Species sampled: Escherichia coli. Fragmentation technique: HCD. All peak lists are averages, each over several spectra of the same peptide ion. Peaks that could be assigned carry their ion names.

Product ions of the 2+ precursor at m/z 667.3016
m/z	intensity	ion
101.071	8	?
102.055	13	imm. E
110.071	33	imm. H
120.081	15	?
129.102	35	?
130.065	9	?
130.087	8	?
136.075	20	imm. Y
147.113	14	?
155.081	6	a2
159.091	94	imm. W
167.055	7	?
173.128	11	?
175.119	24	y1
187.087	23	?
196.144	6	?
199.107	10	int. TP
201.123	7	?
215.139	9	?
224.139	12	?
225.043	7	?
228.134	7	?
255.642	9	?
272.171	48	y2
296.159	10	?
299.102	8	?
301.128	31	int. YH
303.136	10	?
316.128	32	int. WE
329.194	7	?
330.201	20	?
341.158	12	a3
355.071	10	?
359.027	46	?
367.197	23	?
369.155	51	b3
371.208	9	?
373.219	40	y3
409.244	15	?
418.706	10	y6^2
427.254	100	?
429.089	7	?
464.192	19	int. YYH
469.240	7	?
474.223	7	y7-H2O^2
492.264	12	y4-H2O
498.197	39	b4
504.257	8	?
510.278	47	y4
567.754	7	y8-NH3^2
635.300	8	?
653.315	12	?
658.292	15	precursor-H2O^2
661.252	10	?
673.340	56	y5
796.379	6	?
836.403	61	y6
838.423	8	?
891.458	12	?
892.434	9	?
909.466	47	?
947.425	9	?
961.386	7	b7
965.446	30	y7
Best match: Q[-17.0265]AWEYYHTPR
Probability correct: 99%
Intensity explained: 55%; From protein: Uncharacterized protein YcjY (ycjY, P76049); Position in protein: 201-210; Order not fixed by the main ion series: Q1-W3